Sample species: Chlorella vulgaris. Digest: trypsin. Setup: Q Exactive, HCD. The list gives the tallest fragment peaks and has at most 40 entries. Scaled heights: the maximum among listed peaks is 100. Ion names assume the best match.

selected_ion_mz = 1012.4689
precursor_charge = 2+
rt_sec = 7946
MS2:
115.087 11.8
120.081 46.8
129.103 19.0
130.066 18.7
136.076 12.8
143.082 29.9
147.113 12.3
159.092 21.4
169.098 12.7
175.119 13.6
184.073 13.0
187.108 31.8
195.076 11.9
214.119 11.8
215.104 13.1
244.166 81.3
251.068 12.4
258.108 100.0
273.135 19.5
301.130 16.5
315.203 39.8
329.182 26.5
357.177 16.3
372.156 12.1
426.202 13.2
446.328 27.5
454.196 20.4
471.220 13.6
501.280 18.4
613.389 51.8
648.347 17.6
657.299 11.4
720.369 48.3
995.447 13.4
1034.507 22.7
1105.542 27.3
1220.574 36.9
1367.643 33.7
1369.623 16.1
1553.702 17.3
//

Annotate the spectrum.
* 258.108 = b3
* 244.166 = y2
* 120.081 = Imm-F
* 315.203 = y3
* 1220.574 = y11
* 1367.643 = y12
* 187.108 = int. DV-CO
* 143.082 = b2
* 1105.542 = y10
* 329.182 = a4
* 1034.507 = y9
* 159.092 = Imm-W
* 454.196 = b5-NH3
* 273.135 = int. NW-CO
* 129.103 = y1-H2O
* 501.280 = y4
* 648.347 = y5
* 301.130 = int. NW
* 357.177 = b4
* 471.220 = b5
* 215.104 = int. DV
* 169.098 = int. AP
* 147.113 = y1
* 115.087 = a2
* 214.119 = int. VN
* 657.299 = b6

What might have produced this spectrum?
1. AADVNWFDAGNNTFWAPK (confidence 99%)

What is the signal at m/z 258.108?
The signal at m/z 258.108 is annotated b3: the first 3 residues (AAD), charge 1+.

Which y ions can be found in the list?
y1, y2, y3, y4, y5, y9, y10, y11 and y12.